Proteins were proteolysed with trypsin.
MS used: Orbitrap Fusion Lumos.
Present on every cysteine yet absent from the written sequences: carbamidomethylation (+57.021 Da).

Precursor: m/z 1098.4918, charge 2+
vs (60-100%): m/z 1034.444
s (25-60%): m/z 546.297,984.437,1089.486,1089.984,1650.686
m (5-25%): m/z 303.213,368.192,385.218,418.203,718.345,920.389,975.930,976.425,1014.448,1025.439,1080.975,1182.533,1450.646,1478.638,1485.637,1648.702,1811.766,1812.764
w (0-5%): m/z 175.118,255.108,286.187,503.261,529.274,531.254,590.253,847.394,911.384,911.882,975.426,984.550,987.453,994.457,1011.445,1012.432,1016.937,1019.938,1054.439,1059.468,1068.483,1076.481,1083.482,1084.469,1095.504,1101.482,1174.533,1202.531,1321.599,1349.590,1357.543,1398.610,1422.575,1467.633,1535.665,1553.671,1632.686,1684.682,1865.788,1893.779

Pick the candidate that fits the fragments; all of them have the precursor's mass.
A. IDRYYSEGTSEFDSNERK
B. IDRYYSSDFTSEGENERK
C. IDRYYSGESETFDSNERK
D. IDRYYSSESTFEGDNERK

Answer D: IDRYYSSESTFEGDNERK. Matched b and y ions stand at 11 for A, 11 for B, 11 for C and 22 for D.

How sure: confident, 99%
Assigned peaks: 303.213 [y_2] | 546.297 [y_4] | 718.345 [y_6] | 847.394 [y_7] | 994.457 [y_8] | 1095.504 [y_9] | 1182.533 [y_10] | 1398.610 [y_12] | 1485.637 [y_13] | 1648.702 [y_14] | 1811.766 [y_15] | 984.437 [y_16²⁺] | 385.218 [b_3] | 1014.448 [b_8] | 1101.482 [b_9] | 1202.531 [b_10] | 1349.590 [b_11] | 1478.638 [b_12] | 1535.665 [b_13] | 1650.686 [b_14] | 1893.779 [b_16] | 1025.439 [b_17²⁺] | 286.187 [y_2-NH3] | 529.274 [y_4-NH3] | 1467.633 [y_13-H2O] | 975.426 [y_16-H2O²⁺] | 975.930 [y_16-NH3²⁺] | 368.192 [b_3-NH3] | 531.254 [b_4-NH3] | 1632.686 [b_14-H2O] | 1174.533 [a_10] | 1321.599 [a_11] | 1450.646 [a_12] | 1865.788 [a_16] | 1089.486 [parent-H2O²⁺] | 1089.984 [parent-NH3²⁺] | 976.425 [y_16-NH3²⁺ 13C] | 1812.764 [y_15 13C]